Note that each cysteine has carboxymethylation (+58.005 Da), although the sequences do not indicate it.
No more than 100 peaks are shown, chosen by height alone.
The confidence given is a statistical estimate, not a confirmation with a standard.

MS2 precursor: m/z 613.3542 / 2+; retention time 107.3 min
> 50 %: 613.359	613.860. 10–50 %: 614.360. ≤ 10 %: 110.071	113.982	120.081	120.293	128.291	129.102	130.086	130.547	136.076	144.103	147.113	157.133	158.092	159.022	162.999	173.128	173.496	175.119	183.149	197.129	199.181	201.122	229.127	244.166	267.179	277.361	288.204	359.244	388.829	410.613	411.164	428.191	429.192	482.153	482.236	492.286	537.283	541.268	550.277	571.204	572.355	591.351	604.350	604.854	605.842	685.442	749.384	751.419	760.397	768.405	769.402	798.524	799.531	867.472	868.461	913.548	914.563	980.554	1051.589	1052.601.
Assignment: (+27.99)-RQDLLNVLAR - highly likely
Mods: formylation on the N-terminus | Chemical formula: C52H92N18O16 | Monoisotopic mass: 1224.6939 Da | Error: -0.0 ppm | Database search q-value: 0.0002 | From protein: PAT complex subunit CCDC47 (CCDC47, Q96A33) | Taxon: Homo sapiens | Neutral mass: 1224.694 Da
Peak labels:
* 158.092 = y1-NH3
* 175.119 = y1
* 229.127 = y2-NH3
* 359.244 = y3
* 411.164 = b3-NH3
* 428.191 = b3
* 429.192 = b3+i
* 541.268 = b4
* 572.355 = y5
* 604.350 = precursor-H2O(2+)
* 604.854 = precursor-NH3(2+)
* 613.359 = precursor(2+)
* 613.860 = precursor(2+)+i
* 614.360 = precursor(2+)+2i
* 685.442 = y6
* 768.405 = b6
* 769.402 = b6+i
* 798.524 = y7
* 799.531 = y7+i
* 867.472 = b7
* 913.548 = y8
* 980.554 = b8
* 1051.589 = b9
* 1052.601 = b9+i

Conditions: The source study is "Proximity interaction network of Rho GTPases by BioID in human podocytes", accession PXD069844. The sample was taken from Homo sapiens. Doxycycline-induced BirA-Rho GTPase, 50 uM biotin 16 h, RIPA lysis, streptavidin pulldown, gel stacking band, trypsin digestion, nanoLC 3 h gradient, Orbitrap Fusion HCD, Mascot search. Cleavage enzyme: trypsin. Instrument used: Orbitrap Fusion.